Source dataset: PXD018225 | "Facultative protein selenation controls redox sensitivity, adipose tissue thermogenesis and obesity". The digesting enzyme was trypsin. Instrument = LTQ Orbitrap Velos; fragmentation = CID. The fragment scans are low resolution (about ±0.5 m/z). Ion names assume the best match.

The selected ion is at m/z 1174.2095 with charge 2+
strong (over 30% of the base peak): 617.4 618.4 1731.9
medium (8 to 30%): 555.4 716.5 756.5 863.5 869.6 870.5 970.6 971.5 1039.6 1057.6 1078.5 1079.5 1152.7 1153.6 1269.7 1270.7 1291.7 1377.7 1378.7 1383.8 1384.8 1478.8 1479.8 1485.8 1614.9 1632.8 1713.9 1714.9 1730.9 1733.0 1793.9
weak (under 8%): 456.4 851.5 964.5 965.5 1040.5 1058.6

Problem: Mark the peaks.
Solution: [(617.4, "y4+"), (716.5, "y5+ +V"), (863.5, "y6+ +F"), (964.5, "y7+ +T"), (1078.5, "y8+ +N"), (1377.7, "y11+ +SLV"), (1478.8, "y12+ +T"), (456.4, "b2+ +(tmt)-IL"), (555.4, "b3+ +V"), (756.5, "b5+ +NS"), (869.6, "b6+ +I"), (970.6, "b7+ +T"), (1057.6, "b8+ +S"), (1269.7, "b10+ +LV"), (1383.8, "b11+ +N"), (1730.9, "b14+ +TFV"), (851.5, "b6-H2O+"), (1039.6, "b8-H2O+"), (1152.7, "b9-H2O+"), (1614.9, "b13-NH3+"), (1713.9, "b14-NH3+"), (618.4, "y4+ 13C"), (870.5, "b6+ 13C"), (1058.6, "b8+ 13C"), (1378.7, "y11+ 13C"), (1714.9, "b14-NH3+ 13C")]

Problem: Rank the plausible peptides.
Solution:
- (tmt)-ILVNSITSLVNTFVPSGK(tmt)	high

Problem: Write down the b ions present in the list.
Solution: b2, b3, b5, b6, b7, b8, b10, b11 and b14.